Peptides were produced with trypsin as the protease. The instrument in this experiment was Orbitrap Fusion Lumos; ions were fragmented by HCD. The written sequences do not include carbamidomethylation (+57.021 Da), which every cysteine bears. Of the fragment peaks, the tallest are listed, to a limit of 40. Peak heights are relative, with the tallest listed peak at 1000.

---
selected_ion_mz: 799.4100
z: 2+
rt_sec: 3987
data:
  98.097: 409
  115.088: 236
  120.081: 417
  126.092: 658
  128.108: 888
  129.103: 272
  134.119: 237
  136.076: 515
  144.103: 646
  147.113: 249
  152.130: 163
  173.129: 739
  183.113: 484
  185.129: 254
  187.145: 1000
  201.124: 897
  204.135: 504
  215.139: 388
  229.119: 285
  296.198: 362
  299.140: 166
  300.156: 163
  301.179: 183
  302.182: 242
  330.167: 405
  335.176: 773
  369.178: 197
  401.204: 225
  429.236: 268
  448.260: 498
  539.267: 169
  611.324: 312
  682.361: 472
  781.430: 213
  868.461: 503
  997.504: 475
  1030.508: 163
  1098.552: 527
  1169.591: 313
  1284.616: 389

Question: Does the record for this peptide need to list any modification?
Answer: No, nothing to report.

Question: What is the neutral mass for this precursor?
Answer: 1596.805 Da, i.e. (m/z − 1.00728) × 2.

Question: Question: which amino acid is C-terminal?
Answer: K (lysine).

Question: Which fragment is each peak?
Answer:
147.113 y1
204.135 y2
335.176 y3
448.260 y4
611.324 y5
682.361 y6
781.430 y7
868.461 y8
997.504 y9
1098.552 y10
1169.591 y11
1284.616 y12
201.124 b2
429.236 b4
129.103 y1-H2O
183.113 b2-H2O
296.198 b3-H2O
173.129 a2
187.145 internal-TL-CO
215.139 internal-TL
229.119 internal-LD
300.156 internal-LDA
330.167 internal-TLD
401.204 internal-TLDA
136.076 imm. Y

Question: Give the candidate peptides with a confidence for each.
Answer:
#1 VTLDATESVAYIMGK | secure, 99%

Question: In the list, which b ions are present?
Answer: b2 and b4.

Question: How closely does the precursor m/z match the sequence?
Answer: The computed m/z is 799.4107; the error is therefore -0.9 ppm.

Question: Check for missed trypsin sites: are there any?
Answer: None present.